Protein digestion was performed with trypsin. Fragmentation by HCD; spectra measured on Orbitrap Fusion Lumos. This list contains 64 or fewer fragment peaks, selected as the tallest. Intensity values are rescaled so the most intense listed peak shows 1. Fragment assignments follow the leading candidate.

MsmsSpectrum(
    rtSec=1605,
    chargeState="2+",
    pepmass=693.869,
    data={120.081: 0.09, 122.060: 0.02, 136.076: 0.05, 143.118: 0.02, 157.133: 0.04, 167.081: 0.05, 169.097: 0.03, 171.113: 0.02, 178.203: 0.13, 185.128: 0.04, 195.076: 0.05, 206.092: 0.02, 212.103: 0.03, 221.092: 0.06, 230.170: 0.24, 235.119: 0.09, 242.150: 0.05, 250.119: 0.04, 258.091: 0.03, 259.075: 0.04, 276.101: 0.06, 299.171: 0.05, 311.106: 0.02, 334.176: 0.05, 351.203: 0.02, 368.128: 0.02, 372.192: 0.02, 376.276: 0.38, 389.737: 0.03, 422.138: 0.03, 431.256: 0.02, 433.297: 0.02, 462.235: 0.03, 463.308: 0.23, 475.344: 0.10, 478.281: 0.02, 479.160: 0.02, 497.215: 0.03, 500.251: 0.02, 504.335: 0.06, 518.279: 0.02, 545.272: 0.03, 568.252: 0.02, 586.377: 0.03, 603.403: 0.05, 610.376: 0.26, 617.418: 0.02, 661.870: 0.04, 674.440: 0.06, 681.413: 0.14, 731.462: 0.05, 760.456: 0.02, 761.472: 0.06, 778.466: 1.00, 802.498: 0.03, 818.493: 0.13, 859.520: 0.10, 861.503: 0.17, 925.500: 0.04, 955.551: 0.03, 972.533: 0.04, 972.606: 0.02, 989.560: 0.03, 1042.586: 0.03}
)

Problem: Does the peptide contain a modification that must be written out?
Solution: Yes, this peptide carries oxidation on M5 and a TMT 6/10/11-plex tag on K10.

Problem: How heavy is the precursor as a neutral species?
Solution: The neutral mass is 1385.723 Da, from (m/z − 1.00728) × 2.

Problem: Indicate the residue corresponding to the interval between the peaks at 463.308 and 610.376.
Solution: The gap equals 147.068 and corresponds to phenylalanine (F), which has a residue mass of 147.068.

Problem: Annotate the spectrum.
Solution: y1 +K(+229.16) = 376.276, y2 +S = 463.308, y3 +F = 610.376, y4 +A = 681.413, y5 +P = 778.466, y5²⁺ = 389.737, y6 +M(+15.99) = 925.500, b2 +YG = 221.092, b3 +I = 334.176, b4 +Q = 462.235, y5-H2O = 760.456, y6-CH4SO = 861.503, y7-CH4SO = 989.560, y7-H2O²⁺ = 518.279, b5-CH4SO = 545.272, precursor-CH4SO²⁺ = 661.870, int GI-CO = 143.118, int PA = 169.097, int GI = 171.113, int IQ = 242.150, int QM(+15.99) = 276.101, int GIQ = 299.171, imm F = 120.081, imm Y = 136.076, whole tag = 230.170

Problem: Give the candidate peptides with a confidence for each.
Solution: {"YGIQM(+15.99)PAFSK(+229.16)": "99%"}

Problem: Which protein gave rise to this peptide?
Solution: Ras GTPase-activating-like protein IQGAP1 (Iqgap1, Q9JKF1), residues 192 to 201 (other genes whose proteins hold it: 2).

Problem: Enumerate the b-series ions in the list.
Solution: b2, b3 and b4.

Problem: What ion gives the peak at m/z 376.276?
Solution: The peak at m/z 376.276 belongs to y1, i.e. the last residue (K), charge 1+.